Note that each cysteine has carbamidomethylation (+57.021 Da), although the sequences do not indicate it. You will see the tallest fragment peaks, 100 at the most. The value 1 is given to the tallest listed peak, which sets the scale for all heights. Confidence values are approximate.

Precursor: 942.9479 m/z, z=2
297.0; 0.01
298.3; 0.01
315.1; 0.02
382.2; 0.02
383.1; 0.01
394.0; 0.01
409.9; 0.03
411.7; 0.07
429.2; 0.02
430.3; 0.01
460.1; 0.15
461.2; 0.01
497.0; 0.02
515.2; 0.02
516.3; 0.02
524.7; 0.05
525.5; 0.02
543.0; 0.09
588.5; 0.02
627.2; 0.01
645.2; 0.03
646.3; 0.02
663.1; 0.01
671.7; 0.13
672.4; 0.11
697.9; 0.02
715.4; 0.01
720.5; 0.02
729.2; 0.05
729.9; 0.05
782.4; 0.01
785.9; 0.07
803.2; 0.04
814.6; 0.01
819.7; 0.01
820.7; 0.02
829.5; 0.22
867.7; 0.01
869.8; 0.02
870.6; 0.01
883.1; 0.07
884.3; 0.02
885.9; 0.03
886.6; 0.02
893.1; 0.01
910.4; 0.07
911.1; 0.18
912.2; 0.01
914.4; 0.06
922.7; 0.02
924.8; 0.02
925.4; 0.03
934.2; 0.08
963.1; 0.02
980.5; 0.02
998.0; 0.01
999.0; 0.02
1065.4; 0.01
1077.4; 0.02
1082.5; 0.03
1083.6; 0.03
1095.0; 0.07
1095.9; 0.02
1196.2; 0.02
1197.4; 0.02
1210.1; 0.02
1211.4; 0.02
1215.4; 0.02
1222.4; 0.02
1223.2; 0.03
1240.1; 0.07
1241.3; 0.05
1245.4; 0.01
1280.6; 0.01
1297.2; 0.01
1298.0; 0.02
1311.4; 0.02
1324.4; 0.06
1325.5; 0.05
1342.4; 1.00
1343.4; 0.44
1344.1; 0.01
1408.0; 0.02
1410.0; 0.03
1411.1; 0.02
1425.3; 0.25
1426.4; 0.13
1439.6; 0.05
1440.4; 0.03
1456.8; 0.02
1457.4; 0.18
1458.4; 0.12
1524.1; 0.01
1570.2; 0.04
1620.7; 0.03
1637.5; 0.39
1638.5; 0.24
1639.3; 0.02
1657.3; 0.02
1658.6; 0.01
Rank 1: GGISIDPYCNYGKPDTK, 99%
Molecular formula: C82H125N21O28S
Share of listed intensity explained: 66%
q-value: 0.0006
Source protein: NADPH-dependent 7-cyano-7-deazaguanine reductase (queF, A0A2T5IBA1)
Species: Trichococcus patagoniensis
Order not shown by the fragments: P7-Y8, C9-Y11, G12-K13, P14-D15, T16-K17
Labelled peaks: 315.1 b4, 409.9 b5-H2O, 460.1 y4, 461.2 y4 M+1, 515.2 a6, 543.0 b6, 645.2 y6, 646.3 y6 M+1, 671.7 y11(2+), 729.2 y12(2+), 785.9 y13(2+), 803.2 b8, 829.5 y14(2+), 885.9 y15(2+), 914.4 y16(2+), 1222.4 b11-H2O, 1223.2 b11-NH3, 1324.4 y11-H2O, 1342.4 y11, 1343.4 y11 M+1, 1425.3 b13, 1426.4 b13 M+1, 1439.6 y12-H2O, 1457.4 y12, 1458.4 y12 M+1, 1620.7 b15-NH3, 1637.5 b15, 1638.5 b15 M+1

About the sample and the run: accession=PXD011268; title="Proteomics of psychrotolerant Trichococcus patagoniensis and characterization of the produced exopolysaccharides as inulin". The origin of the sample is Trichococcus patagoniensis. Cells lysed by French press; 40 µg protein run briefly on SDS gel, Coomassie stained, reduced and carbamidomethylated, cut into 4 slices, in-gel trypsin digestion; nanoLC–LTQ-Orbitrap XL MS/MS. Sample conditions: strain: DSM 18806T; material: cells; treatment: growth at 30 °C; extract: French press lysate, in-gel tryptic digest; fraction: gel slice d. Proteins were cut into peptides with trypsin. Fragmentation method: CID. Low-resolution MS/MS; allow 0.5 m/z on fragment masses.